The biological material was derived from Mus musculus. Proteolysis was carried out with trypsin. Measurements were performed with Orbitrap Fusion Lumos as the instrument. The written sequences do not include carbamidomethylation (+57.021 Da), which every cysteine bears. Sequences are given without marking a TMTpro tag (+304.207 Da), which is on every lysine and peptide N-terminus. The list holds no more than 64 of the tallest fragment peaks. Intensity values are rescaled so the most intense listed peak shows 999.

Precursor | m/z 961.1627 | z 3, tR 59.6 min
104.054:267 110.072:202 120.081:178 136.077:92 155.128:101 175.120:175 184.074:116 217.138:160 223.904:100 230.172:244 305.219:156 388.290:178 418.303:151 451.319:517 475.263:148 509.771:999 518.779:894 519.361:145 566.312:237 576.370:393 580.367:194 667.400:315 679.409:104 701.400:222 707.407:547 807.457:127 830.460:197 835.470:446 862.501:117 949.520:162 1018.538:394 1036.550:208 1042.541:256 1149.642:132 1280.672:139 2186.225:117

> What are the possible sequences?
1. LTGMQNSLMMLVDTPDYSEK (0.99)

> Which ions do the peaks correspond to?
Imm-M 104.054
Imm-Y 136.077
cleaved tag 305.219
b1 418.303
y1 451.319
b3 576.370
y2 580.367
y3 667.400
b4 707.407
y4 830.460
b5 835.470
b6 949.520
b7-18 1018.538
b7 1036.550
y6 1042.541
b8 1149.642
b9 1280.672

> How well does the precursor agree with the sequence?
Calculation gives m/z 961.1596, hence an error of +3.3 ppm.